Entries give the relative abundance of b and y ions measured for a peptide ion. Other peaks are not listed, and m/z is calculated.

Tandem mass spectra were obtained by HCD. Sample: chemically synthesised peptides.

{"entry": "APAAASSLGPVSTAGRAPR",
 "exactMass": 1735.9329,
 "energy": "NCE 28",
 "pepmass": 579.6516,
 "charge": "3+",
 "peakList": {"169.097": [28, "b2"], "175.119": [2, "y1"], "240.134": [33, "b3"], "272.172": [3, "y2"], "311.171": [27, "b4"], "382.208": [14, "b5"], "469.241": [4, "b6"], "506.288": [7, "y10++"], "534.799": [45, "y11++"], "591.341": [23, "y12++"], "634.857": [39, "y13++"], "669.357": [6, "b8"], "678.373": [100, "y14++"], "713.892": [91, "y15++"], "749.410": [73, "y16++"], "784.929": [89, "y17++"], "815.448": [2, "y8"], "833.455": [6, "y18++"]}}

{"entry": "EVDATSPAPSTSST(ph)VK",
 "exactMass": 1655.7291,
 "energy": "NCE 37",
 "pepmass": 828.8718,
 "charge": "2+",
 "peakList": {"147.113": [24, "y1"], "229.118": [29, "b2"], "246.181": [16, "y2"], "344.145": [73, "b3"], "415.182": [24, "b4"], "443.700": [14, "y8++"], "516.230": [9, "b5"], "601.259": [17, "y5"], "702.307": [9, "y6"], "789.339": [8, "y7"], "868.405": [17, "b9"], "886.392": [93, "y8"], "1054.482": [100, "y10"], "1141.514": [32, "y11"], "1242.561": [11, "y12"]}}

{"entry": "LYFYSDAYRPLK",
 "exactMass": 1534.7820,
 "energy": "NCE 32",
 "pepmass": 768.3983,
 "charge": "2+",
 "peakList": {"147.113": [7, "y1"], "260.197": [2, "y2"], "277.155": [100, "b2"], "357.250": [13, "y3"], "424.223": [24, "b3"], "475.259": [4, "y8++"], "513.351": [10, "y4"], "556.790": [11, "y9++"], "587.286": [1, "b4"], "630.325": [28, "y10++"], "676.414": [13, "y5"], "711.856": [12, "y11++"], "747.451": [31, "y6"], "862.478": [22, "y7"], "949.510": [69, "y8"], "1112.573": [54, "y9"], "1179.547": [4, "b9"], "1259.642": [50, "y10"], "1389.684": [1, "b11"], "1422.705": [4, "y11"]}}

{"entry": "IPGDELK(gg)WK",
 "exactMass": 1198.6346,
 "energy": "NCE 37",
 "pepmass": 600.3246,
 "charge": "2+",
 "peakList": {"147.113": [28, "y1"], "211.144": [8, "b2"], "333.192": [42, "y2"], "512.235": [15, "b5"], "543.783": [97, "y8++"], "575.330": [44, "y3"], "688.414": [27, "y4"], "817.457": [22, "y5"], "932.484": [34, "y6"], "989.505": [100, "y7"], "1086.558": [31, "y8"]}}

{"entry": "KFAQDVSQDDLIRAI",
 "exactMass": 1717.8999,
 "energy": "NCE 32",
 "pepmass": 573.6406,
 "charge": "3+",
 "peakList": {"132.102": [8, "y1"], "203.139": [6, "y2"], "238.137": [2, "b4++"], "276.171": [7, "b2"], "293.208": [4, "y5++"], "295.650": [8, "b5++"], "345.184": [6, "b6++"], "347.208": [8, "b3"], "359.240": [54, "y3"], "388.701": [13, "b7++"], "472.324": [100, "y4"], "475.266": [10, "b4"], "510.243": [2, "b9++"], "585.408": [51, "y5"], "590.293": [71, "b5"], "689.362": [38, "b6"], "700.435": [48, "y6"], "758.891": [6, "b13++"], "776.394": [13, "b7"], "794.410": [3, "b14++"], "815.462": [62, "y7"], "904.452": [3, "b8"], "943.521": [10, "y8"], "1019.479": [2, "b9"], "1030.553": [10, "y9"], "1134.506": [10, "b10"], "1247.590": [1, "b11"]}}

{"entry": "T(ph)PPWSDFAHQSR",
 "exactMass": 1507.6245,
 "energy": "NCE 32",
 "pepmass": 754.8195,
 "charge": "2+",
 "peakList": {"175.119": [4, "y1"], "262.151": [8, "y2"], "390.210": [7, "y3"], "527.268": [7, "y4"], "567.260": [4, "y9++"], "598.306": [6, "y5"], "615.786": [34, "y10++"], "664.313": [100, "y11++"], "745.374": [26, "y6"], "860.401": [11, "y7"], "947.433": [33, "y8"], "1133.512": [86, "y9"], "1230.565": [64, "y10"]}}

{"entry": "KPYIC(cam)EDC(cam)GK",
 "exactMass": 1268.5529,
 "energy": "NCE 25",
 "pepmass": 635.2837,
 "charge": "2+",
 "peakList": {"147.113": [6, "y1"], "204.134": [9, "y2"], "226.155": [32, "b2"], "364.165": [57, "y3"], "389.218": [9, "b3"], "479.192": [9, "y4"], "502.302": [14, "b4"], "522.710": [3, "y8++"], "562.231": [1, "b9++"], "571.236": [100, "y9++"], "608.234": [6, "y5"], "662.333": [3, "b5"], "768.265": [24, "y6"], "791.376": [5, "b6"], "881.349": [18, "y7"], "906.403": [28, "b7"], "1044.412": [34, "y8"], "1066.433": [5, "b8"], "1123.455": [7, "b9"], "1141.465": [52, "y9"]}}

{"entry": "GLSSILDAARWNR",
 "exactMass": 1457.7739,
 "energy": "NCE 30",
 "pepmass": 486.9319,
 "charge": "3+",
 "peakList": {"171.113": [8, "b2"], "175.119": [2, "y1"], "258.145": [2, "b3"], "387.212": [12, "y6++"], "444.725": [4, "y7++"], "475.241": [1, "y3"], "501.267": [20, "y8++"], "557.809": [14, "y9++"], "601.325": [24, "y10++"], "644.841": [100, "y11++"]}}

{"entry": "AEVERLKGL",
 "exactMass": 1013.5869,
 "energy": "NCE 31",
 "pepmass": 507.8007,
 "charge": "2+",
 "peakList": {"132.102": [11, "y1"], "189.123": [20, "y2"], "201.087": [91, "b2"], "300.155": [9, "b3"], "317.218": [6, "y3"], "407.761": [32, "y7++"], "442.253": [10, "b8++"], "472.282": [25, "y8++"], "585.299": [14, "b5"], "586.404": [12, "y5"], "698.383": [12, "b6"], "814.515": [100, "y7"], "826.478": [28, "b7"], "943.557": [12, "y8"]}}

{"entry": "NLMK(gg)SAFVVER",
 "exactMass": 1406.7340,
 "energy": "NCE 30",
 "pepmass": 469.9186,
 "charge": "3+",
 "peakList": {"175.119": [35, "y1"], "202.119": [3, "y3++"], "228.134": [23, "b2"], "251.653": [4, "y4++"], "304.162": [24, "y2"], "325.187": [3, "y5++"], "359.175": [7, "b3"], "403.230": [100, "y3"], "502.298": [82, "y4"], "525.291": [12, "y8++"], "590.811": [9, "y9++"], "601.313": [3, "b4"], "647.353": [4, "y10++"], "649.367": [48, "y5"], "720.404": [20, "y6"], "759.382": [4, "b6"], "807.436": [58, "y7"]}}

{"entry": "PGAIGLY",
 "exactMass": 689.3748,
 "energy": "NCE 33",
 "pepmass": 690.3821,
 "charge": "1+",
 "peakList": {"155.081": [18, "b2"], "182.081": [7, "y1"], "226.119": [100, "b3"], "295.165": [8, "y2"], "339.203": [33, "b4"], "352.187": [4, "y3"], "396.224": [48, "b5"], "465.271": [5, "y4"], "509.308": [20, "b6"]}}